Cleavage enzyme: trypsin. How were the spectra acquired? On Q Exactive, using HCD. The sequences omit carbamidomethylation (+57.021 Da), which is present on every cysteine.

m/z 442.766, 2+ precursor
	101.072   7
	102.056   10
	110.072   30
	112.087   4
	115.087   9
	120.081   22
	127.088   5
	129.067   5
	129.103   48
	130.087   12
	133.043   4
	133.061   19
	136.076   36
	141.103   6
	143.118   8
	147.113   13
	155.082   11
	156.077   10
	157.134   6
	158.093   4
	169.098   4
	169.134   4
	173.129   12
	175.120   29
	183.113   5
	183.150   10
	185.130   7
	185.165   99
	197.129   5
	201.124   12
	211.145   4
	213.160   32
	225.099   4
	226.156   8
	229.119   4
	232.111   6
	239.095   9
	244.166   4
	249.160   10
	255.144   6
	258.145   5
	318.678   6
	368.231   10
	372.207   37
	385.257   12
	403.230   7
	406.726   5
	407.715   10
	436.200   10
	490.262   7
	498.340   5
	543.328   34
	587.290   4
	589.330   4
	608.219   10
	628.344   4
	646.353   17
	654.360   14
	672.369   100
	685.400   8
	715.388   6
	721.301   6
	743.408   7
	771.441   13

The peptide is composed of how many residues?
The peptide has 8 residues.

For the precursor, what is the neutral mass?
Using (m/z − 1.00728) × 2, the mass is 883.517 Da.

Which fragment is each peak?
175.120 -> y1 +R | 385.257 -> y3 +PI | 543.328 -> y5 +GT | 672.369 -> y6 +E | 771.441 -> y7 +V | 213.160 -> b2 +LV | 158.093 -> y1-NH3 | 368.231 -> y3-NH3 | 654.360 -> y6-H2O | 185.165 -> a2 | 102.056 -> imm. E | 112.087 -> imm. R-NH3

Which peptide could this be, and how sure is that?
LVEGTPIR (very strong, 99%)

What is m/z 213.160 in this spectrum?
m/z 213.160 corresponds to b2, i.e. the first 2 residues (LV), charge 1+.

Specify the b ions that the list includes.
b2.